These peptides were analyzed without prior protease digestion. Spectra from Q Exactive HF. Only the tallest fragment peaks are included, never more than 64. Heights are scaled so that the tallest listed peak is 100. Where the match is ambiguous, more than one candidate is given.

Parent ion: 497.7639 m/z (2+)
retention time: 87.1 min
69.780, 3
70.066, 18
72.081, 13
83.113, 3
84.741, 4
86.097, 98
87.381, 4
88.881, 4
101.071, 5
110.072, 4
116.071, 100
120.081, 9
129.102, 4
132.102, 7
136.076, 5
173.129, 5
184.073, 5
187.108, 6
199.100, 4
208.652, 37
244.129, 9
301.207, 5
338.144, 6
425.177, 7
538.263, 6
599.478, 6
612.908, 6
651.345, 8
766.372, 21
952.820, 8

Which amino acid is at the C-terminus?
Proline, P.

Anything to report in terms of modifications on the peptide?
None.

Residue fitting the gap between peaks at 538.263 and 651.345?
The distance between the peaks is 113.082, which fits the residue mass of leucine or isoleucine (L/I), 113.084.

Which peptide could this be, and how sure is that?
AEHSLLDLP (confident)

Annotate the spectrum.
116.071 y1, 338.144 b3, 425.177 b4, 538.263 b5, 651.345 b6, 766.372 b7, 70.066 immonium P, 86.097 immonium L/I, 110.072 immonium H

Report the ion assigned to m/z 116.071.
Ion y1 is the peak at m/z 116.071: the last residue (P), charge 1+.

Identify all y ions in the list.
y1.

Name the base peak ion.
The signal at m/z 116.071 corresponds to y1, namely the last residue (P), charge 1+.